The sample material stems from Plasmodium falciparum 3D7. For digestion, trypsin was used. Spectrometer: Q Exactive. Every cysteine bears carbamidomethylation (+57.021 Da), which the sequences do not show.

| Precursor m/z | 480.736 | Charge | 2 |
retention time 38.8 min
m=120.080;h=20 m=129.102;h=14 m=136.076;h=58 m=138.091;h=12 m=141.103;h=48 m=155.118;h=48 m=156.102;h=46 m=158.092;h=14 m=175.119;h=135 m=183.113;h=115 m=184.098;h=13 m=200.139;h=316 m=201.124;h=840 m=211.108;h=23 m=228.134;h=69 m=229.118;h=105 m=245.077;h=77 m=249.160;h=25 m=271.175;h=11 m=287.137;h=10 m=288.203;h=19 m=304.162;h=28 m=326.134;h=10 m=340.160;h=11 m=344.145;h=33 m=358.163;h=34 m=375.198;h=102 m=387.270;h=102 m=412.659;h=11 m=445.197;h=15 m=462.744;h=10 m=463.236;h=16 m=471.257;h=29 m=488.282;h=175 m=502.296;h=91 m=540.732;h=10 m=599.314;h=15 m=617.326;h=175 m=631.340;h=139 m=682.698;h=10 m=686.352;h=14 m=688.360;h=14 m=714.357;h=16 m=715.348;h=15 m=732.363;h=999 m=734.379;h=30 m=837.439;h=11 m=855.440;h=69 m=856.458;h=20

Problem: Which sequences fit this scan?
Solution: DIDELAER
Confidence: high

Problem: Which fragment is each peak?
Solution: 201.124 = a2 | 488.282 = y4 | 617.326 = y5 | 175.119 = y1 | 229.118 = b2 | 375.198 = y3 | 245.077 = int DE | 358.163 = y6-NH3²⁺ | 344.145 = b3 | 471.257 = y4-NH3 | 304.162 = y2 | 211.108 = b2-H2O | 599.314 = y5-H2O | 158.092 = y1-NH3 | 287.137 = y2-NH3 | 326.134 = b3-H2O